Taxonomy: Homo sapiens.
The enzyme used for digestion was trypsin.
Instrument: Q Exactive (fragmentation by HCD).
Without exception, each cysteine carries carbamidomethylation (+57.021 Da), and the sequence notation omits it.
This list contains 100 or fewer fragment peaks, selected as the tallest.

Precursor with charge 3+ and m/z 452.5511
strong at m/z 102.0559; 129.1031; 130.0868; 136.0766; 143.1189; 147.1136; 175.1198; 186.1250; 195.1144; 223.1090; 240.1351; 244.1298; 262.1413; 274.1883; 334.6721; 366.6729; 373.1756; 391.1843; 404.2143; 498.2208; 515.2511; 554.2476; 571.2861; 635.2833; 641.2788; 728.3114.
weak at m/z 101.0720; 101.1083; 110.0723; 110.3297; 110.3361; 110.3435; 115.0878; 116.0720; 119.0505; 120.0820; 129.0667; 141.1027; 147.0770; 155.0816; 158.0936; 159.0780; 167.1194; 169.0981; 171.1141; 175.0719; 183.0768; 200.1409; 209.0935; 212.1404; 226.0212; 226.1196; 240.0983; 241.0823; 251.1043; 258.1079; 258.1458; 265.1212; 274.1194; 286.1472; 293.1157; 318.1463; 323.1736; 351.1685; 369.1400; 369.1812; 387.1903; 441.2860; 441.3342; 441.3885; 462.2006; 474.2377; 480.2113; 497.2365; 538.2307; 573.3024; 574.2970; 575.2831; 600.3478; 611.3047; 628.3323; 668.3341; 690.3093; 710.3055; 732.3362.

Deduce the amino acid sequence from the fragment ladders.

The precursor's neutral mass is 1354.631 Da, given m/z 452.5511 and charge 3+.

y series, C-terminal residue first, counted from water plus a proton (19.018):
y1 147.1136: +128.0958 = K
y2 262.1413: +115.0277 = D
y3 391.1843: +129.0430 = E
y4 554.2476: +163.0633 = Y
y5 641.2788: +87.0312 = S
y6 728.3114: +87.0326 = S
Last y ion to MH+: 627.33 = an unread stretch

b-ion series, N-terminus onward, starting at 1.007 (a proton):
b2 258.1458: +257.1385 = a gap consistent with E + K, or R + T
b3 387.1903: +129.0445 = E
b4 515.2511: +128.0608 = Q
b5 628.3323: +113.0812 = L/I

That gives (257.1385 Da)EQLSSYEDK; these steps do not settle the rest. Leu and Ile weigh the same, so both are written L.

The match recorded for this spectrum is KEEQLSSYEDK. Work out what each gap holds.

The gap of 257.1385 is KE, calculated 257.138.
The whole peptide comes to 1354.625 Da, against 1354.631 measured.

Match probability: 99%
Assignments:
  101.0720 imm. Q
  101.1083 a1
  102.0559 imm. E
  129.1031 y1-H2O
  130.0868 y1-NH3
  136.0766 imm. Y
  147.1136 y1
  240.1351 b2-H2O
  244.1298 y2-H2O
  258.1458 b2
  262.1413 y2
  369.1812 b3-H2O
  373.1756 y3-H2O
  387.1903 b3
  391.1843 y3
  497.2365 b4-H2O
  498.2208 b4-NH3
  515.2511 b4
  554.2476 y4
  611.3047 b5-NH3
  628.3323 b5
  641.2788 y5
  710.3055 y6-H2O
  728.3114 y6